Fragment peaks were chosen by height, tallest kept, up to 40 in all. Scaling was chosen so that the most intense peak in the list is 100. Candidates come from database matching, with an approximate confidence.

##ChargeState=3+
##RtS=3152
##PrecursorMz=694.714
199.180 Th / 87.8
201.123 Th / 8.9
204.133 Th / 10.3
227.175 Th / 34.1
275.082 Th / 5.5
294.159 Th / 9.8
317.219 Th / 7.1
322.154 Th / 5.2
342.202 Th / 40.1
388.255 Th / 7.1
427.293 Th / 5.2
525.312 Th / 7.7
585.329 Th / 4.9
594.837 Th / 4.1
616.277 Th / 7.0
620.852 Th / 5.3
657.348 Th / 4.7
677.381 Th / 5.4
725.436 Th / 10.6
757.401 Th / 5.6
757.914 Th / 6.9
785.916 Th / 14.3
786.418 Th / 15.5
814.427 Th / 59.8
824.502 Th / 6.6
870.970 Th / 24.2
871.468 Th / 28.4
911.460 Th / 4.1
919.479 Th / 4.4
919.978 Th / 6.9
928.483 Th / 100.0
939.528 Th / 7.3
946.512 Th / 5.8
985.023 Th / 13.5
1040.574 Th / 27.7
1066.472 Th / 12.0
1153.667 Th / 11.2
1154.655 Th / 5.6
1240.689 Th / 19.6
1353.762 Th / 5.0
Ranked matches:
1. IIDLGGC[Carbamidomethyl]LSITDVSLHALGK 99%
Mods: carbamidomethylation on C7
Calculated monoisotopic mass: 2081.1191 Da
Bond coverage: 17 of 19
Order taken from the database: S14-L15, G19-K20
Fragment matches:
mz,ion
199.180,a2
201.123,internal-LS
204.133,y2
227.175,b2
275.082,internal-GGC[Carbamidomethyl]
317.219,y3
342.202,b3
388.255,y4
525.312,y5
620.852,y12++
677.381,y13++
725.436,y7
757.401,y14++
785.916,y15++
786.418,y15++ isotope
814.427,y16++
824.502,y8
870.970,y17++
871.468,y17++ isotope
911.460,b9-H2O
919.479,y18-H2O++
919.978,y18-NH3++
928.483,y18++
939.528,y9
985.023,y19++
1040.574,y10
1153.667,y11
1240.689,y12
1353.762,y13

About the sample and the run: Experimental condition: run type: standard. Fragmentation mode: HCD. The sample consists of synthetic peptides.